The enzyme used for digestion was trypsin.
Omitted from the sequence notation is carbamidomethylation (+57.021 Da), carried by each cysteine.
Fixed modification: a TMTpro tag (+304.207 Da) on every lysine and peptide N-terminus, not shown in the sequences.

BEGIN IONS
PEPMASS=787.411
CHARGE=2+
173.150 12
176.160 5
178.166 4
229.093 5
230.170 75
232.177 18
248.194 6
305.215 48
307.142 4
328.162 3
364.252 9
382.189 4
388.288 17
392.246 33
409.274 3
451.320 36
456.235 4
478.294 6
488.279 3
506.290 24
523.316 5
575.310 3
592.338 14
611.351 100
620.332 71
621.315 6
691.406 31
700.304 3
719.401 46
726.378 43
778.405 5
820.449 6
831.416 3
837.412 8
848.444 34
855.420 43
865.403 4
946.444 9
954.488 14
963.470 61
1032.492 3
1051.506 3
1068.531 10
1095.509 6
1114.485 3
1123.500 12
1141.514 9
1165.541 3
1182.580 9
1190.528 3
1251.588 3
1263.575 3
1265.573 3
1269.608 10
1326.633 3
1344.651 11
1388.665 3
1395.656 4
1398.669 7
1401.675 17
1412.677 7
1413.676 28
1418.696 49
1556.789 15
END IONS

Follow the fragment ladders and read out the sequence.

Taking the precursor at m/z 787.411 with its charge of 2+, we get a neutral mass of 1572.807 Da.

The y series is read from the C-terminus and starts from water plus a proton (19.018):
y1 451.320: +432.302 = K(+304.21)
y2 611.351: +160.031 = C(+57.02)
y3 726.378: +115.027 = D
y4 855.420: +129.042 = E
y5 954.488: +99.068 = V
y6 1068.531: +114.043 = N
y7 1182.580: +114.049 = N
Step from the last y ion to MH+: 391.23 = S with the terminal +304.21

b ions read from the N-terminal end; the starting point is a proton (1.007):
b1 392.246: +391.239 = S with the terminal +304.21
b2 506.290: +114.044 = N
b3 620.332: +114.042 = N
b4 719.401: +99.069 = V
b5 848.444: +129.043 = E
b6 963.470: +115.026 = D
b7 1123.500: +160.030 = C(+57.02)
From the last b ion to the whole peptide (MH+ - H2O): 432.30 = K(+304.21)

The assignment is SNNVEDCK, and calculation gives its mass as 1572.806 Da.

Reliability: 0.99
What each peak is:
- int NN, 229.093
- cleaved tag, 305.215
- int NNV, 328.162
- a1, 364.252
- b1, 392.246
- y1, 451.320
- a2, 478.294
- b2-18, 488.279
- b2, 506.290
- a3, 592.338
- y2, 611.351
- b3, 620.332
- a4, 691.406
- b4, 719.401
- y3, 726.378
- precursor-18^2, 778.405
- a5, 820.449
- b5-17, 831.416
- y4-18, 837.412
- b5, 848.444
- y4, 855.420
- b6-17, 946.444
- y5, 954.488
- b6, 963.470
- y6-17, 1051.506
- y6, 1068.531
- a7, 1095.509
- b7, 1123.500
- y7-17, 1165.541
- y7, 1182.580